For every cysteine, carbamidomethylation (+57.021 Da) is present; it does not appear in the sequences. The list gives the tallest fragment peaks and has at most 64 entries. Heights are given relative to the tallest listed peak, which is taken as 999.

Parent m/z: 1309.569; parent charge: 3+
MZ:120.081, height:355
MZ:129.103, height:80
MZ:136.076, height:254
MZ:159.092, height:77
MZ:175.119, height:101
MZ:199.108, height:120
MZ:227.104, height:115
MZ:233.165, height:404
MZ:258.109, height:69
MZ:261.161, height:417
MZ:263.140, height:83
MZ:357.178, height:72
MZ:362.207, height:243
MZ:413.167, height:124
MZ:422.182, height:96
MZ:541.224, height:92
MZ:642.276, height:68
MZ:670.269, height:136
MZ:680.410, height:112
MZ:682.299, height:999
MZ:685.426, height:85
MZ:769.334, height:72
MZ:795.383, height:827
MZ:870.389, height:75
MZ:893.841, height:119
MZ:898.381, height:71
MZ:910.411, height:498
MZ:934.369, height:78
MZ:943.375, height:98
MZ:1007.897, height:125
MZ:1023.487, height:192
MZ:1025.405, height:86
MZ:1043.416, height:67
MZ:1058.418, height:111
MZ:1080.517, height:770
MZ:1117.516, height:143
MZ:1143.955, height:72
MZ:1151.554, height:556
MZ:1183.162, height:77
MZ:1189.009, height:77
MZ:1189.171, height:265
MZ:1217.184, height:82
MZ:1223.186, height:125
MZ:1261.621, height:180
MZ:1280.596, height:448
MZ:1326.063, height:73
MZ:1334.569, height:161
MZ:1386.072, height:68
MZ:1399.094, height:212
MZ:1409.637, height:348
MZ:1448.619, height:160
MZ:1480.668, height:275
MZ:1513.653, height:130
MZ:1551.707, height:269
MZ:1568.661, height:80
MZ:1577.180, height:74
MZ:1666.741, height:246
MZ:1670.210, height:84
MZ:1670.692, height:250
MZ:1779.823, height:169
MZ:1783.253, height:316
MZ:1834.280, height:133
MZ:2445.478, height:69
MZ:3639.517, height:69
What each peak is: 175.119: y1, 422.182: y3, 682.299: y5, 795.383: y6, 910.411: y7, 1023.487: y8, 1080.517: y9, 1151.554: y10, 1280.596: y11, 1409.637: y12, 1480.668: y13, 1551.707: y14, 1666.741: y15, 1779.823: y16, 1334.569: y23 2+, 1399.094: y24 2+, 1448.619: y25 2+, 1577.180: y27 2+, 1670.210: y29 2+, 1783.253: y31 2+, 1189.171: y31 3+, 261.161: b2, 362.207: b3, 1568.661: y27-NH3 2+, 233.165: a2, 199.108: int TP, 227.104: int PE, 258.109: int EQ, 263.140: int VY, 357.178: int QEV, 413.167: int PEGE, 541.224: int PEGEQ, 670.269: int PEGEQE, 120.081: immonium F, 136.076: immonium Y
Plausible peptides:
- FITPEGEQEVECDDDVYVLDAAEEAGIDLPYSCR with a sodium ion in place of a proton (+21.982 Da) (unlocalised) [probable]
Neutral mass: 3925.685 Da

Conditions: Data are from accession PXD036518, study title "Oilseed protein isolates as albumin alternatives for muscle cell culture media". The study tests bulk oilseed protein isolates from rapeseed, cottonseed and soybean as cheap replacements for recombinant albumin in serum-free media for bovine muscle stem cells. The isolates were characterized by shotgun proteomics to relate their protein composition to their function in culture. Experimental condition: organism: Brassica napus; material: rapeseed protein isolate; extract: alkaline extraction, acid precipitation, soluble at pH 7.2, ultrafiltration 3 kDa. Cleaved with trypsin. Spectra were acquired by HCD fragmentation; the instrument was Orbitrap Exploris 480.